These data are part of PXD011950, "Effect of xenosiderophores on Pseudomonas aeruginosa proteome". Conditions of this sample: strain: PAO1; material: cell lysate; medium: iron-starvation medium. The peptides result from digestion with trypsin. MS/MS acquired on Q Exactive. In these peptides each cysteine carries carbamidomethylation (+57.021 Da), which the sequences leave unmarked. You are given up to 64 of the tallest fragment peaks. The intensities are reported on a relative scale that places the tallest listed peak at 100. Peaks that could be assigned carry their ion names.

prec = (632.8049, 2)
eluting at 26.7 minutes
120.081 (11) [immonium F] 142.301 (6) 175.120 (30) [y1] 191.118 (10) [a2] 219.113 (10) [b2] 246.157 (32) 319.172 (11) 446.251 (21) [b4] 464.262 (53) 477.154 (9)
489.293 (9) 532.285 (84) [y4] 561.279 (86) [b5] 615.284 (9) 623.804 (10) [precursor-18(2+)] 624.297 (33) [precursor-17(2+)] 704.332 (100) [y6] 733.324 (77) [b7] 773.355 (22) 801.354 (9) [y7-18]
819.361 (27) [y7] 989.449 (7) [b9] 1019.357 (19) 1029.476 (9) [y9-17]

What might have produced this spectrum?
* FAARN(+0.98)GDQQTR (prob. 99%)